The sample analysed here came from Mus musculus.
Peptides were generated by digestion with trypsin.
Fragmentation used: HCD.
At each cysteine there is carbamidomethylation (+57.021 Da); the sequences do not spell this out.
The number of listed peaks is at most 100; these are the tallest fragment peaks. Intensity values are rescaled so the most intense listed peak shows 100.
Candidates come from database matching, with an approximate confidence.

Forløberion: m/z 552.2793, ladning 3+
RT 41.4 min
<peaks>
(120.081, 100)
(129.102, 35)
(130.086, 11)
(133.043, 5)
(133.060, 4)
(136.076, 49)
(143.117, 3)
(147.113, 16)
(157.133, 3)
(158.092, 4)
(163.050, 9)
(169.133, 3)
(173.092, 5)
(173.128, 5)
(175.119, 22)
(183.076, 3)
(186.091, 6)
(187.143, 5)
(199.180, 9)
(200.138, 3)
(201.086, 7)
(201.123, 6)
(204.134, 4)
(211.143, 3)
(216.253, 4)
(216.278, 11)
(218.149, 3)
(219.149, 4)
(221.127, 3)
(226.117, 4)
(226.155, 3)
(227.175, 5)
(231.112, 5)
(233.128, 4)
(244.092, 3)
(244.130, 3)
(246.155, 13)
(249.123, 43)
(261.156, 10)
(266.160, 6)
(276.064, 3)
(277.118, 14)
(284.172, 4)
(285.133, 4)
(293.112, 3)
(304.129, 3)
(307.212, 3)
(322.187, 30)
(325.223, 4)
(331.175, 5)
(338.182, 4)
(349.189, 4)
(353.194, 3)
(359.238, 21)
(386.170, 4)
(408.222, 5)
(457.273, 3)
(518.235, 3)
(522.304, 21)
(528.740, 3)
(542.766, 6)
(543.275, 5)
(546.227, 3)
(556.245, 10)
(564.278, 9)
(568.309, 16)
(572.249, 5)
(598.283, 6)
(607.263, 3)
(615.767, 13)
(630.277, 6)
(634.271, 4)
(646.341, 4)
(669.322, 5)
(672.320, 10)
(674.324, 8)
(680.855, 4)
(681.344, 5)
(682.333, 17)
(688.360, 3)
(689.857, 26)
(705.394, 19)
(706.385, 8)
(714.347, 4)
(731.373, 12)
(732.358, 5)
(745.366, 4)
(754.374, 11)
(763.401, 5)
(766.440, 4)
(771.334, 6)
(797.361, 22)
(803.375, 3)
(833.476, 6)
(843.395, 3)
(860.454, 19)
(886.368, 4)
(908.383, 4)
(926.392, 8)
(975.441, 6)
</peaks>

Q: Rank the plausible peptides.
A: {"FESSFSHKPSLFNK": "near certain"}

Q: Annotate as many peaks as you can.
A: 147.11 is y1, 261.16 is y2, 408.22 is y3, 705.39 is y6, 353.19 is y6++, 833.48 is y7, 646.34 is y11++, 689.86 is y12++, 754.37 is y13++, 277.12 is b2, 129.10 is y1-H2O, 130.09 is y1-NH3, 244.13 is y2-NH3, 688.36 is y6-NH3, 680.86 is y12-H2O++, 681.34 is y12-NH3++, 745.37 is y13-H2O++, 249.12 is a2, 120.08 is immonium F